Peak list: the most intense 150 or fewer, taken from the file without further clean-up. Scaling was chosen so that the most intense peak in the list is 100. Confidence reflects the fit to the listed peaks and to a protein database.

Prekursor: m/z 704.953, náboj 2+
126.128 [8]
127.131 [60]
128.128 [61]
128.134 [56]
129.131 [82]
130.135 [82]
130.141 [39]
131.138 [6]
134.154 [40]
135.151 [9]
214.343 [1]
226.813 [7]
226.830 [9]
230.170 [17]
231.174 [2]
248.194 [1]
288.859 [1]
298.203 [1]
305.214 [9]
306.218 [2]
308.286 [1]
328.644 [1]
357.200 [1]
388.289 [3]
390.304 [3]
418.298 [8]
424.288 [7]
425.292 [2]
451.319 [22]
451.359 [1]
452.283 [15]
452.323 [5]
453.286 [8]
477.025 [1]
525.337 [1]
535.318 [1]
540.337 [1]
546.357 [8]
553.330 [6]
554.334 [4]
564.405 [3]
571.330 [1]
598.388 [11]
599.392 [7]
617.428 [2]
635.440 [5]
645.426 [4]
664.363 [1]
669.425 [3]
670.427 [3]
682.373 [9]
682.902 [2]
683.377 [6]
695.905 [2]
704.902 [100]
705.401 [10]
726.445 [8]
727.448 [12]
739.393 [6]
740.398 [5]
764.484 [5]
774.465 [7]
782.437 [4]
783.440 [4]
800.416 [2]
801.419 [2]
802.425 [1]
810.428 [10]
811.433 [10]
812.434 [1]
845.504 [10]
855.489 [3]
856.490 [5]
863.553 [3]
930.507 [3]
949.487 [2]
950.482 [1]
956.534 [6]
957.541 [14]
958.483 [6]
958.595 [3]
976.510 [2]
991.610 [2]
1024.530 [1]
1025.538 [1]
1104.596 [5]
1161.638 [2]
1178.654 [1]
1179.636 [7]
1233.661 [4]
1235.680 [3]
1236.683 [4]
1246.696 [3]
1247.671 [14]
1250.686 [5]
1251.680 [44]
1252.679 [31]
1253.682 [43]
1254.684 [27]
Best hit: (tmtpro)-LQVEAIK(tmtpro)
Posterior probability: 99%
Modifications: a TMTpro tag on the N-terminus and a TMTpro tag on K7
Molecular formula: C52[13C]14H115N11[15N]4O17
Monoisotopic mass: 1407.8946 Da
Explained intensity: 50%
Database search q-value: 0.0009
Observed mass: 1407.891 Da
Annotated peaks:
| m/z | ion |
|---|---|
| 126.128 | tag reporter |
| 127.131 | tag reporter |
| 128.128 | tag reporter |
| 128.134 | tag reporter |
| 129.131 | tag reporter |
| 130.135 | tag reporter |
| 130.141 | tag reporter |
| 131.138 | tag reporter |
| 134.154 | tag reporter |
| 135.151 | tag reporter |
| 305.214 | tag ion |
| 306.218 | tag ion M+1 |
| 390.304 | a1 |
| 418.298 | b1 |
| 451.319 | y1 |
| 452.323 | y1 M+1 |
| 546.357 | b2 |
| 564.405 | y2 |
| 617.428 | a3 |
| 635.440 | y3 |
| 645.426 | b3 |
| 764.484 | y4 |
| 774.465 | b4 |
| 845.504 | b5 |
| 863.553 | y5 |
| 958.595 | b6 |
| 991.610 | y6 |
Likely co-fragmented peptide: (tmtpro)-FTEGAFK(tmtpro), 2+, precursor 704.41. Ions: b2 553.330, y2 598.388, y3 669.425, b3 682.373, y4 726.445, b4 739.393, b5 810.428, y5 855.489, y6 956.534

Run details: Enzyme used for proteolysis: trypsin. For these measurements the instrument was Orbitrap Fusion Lumos.